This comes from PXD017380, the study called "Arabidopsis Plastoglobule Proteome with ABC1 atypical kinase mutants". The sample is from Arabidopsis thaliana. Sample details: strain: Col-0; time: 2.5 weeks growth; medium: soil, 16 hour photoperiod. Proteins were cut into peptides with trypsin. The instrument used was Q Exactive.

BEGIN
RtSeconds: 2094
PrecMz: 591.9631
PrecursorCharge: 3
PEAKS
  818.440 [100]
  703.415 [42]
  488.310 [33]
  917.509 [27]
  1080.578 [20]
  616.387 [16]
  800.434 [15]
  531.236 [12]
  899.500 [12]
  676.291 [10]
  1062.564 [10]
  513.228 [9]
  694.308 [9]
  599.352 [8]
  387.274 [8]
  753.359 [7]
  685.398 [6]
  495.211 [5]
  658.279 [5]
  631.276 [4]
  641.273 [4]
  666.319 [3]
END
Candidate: SLNDTYYVDSQTVLR, 99%
Calculated monoisotopic mass: 1772.8581 Da | Explained intensity: 83% | Cleavages seen: 7 of 14 | Neutral mass: 1772.867 Da
Peak labels: y3 at 387.274, b5-H2O at 513.228, b5 at 531.236, y5-NH3 at 599.352, y5 at 616.387, b6-H2O at 676.291, y6-H2O at 685.398, b6 at 694.308, y6 at 703.415, y7-H2O at 800.434, y7 at 818.440, y8-H2O at 899.500, y8 at 917.509, y9-H2O at 1062.564, y9 at 1080.578